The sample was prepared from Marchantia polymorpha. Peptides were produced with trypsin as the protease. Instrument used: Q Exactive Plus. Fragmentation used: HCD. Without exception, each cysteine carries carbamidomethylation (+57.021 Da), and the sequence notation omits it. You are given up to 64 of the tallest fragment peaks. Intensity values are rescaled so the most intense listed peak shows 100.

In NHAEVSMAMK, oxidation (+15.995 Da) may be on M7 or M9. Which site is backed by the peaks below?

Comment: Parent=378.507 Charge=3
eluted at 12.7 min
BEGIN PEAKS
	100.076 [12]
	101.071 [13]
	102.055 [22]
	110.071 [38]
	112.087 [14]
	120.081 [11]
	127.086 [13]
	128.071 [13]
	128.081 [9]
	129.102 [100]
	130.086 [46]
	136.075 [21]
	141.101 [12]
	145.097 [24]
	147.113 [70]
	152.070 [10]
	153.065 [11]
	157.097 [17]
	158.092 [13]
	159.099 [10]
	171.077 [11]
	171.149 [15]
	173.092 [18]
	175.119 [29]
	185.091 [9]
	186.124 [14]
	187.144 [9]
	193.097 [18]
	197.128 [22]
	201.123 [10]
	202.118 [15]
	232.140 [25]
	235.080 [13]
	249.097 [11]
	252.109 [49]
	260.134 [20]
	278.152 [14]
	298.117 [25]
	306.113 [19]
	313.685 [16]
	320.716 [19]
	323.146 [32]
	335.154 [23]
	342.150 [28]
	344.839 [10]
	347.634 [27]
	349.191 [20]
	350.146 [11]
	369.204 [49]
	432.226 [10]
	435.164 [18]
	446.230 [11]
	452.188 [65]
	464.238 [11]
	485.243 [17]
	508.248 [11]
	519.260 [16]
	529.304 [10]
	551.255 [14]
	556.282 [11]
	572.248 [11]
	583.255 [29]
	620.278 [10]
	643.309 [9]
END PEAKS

Checked against y2 at 278.152 and y3 at 349.191: M7 fits, no fit for M9. It is on M7, making the peptide NHAEVSM[+15.9949]AMK.

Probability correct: 0.98
Fragment ions:
ion	m/z
imm. E	102.06
imm. H	110.07
y1-18	129.10
y1-17	130.09
y1	147.11
b2-17	235.08
b2	252.11
y2	278.15
int SM[+15.9949]A	306.11
b3	323.15
y3	349.19
y4-64	432.23
b4-17	435.16
b4	452.19
y5-64	519.26
b5	551.26
y5	583.26
b6-18	620.28